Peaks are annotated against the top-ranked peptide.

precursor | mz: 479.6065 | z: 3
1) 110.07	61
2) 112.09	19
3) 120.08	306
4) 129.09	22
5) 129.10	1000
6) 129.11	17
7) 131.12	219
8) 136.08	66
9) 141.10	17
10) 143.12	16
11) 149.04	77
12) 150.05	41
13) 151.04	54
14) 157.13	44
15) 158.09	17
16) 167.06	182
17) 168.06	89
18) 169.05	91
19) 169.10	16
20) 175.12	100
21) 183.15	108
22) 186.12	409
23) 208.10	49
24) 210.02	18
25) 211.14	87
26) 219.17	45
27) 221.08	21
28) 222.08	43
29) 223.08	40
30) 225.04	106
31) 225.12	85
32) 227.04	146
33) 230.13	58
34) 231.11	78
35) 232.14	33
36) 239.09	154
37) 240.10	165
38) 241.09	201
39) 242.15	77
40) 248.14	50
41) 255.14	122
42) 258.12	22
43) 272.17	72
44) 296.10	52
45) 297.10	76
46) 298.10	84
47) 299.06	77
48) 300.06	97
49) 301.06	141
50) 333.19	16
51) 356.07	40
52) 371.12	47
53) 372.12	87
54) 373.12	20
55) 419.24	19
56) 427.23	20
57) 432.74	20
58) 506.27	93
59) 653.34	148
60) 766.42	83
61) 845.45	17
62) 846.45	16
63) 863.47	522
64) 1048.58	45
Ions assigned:
m/z 175.12: y1
m/z 272.17: y2
m/z 419.24: y3
m/z 506.27: y4
m/z 653.34: y5
m/z 766.42: y6
m/z 863.47: y7
m/z 1048.58: y9
m/z 242.15: b2
m/z 158.09: y1-NH3
m/z 255.14: y2-NH3
m/z 845.45: y7-H2O
m/z 846.45: y7-NH3
m/z 225.12: b2-NH3
m/z 333.19: int. FGK
m/z 112.09: imm R-NH3
m/z 120.08: imm F
m/z 129.11: imm R
Peptide call: IQFGKPLFSFPR (prob. 0.99)
Precursor error: +0.0 ppm
Bonds covered: 9 of 11
Neutral mass: 1435.798 Da
Residues whose order the peaks leave open: I1-Q2, G4-K5

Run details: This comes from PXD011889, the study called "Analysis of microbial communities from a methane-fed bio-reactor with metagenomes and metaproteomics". Experimental condition: organism: bioreactor microbial community (Methylocystis, Pseudoxanthomonas, Meiothermus); treatment: methane with selenate as electron acceptor. The protease used was trypsin. The instrument was Q Exactive Plus, and the fragmentation method was HCD.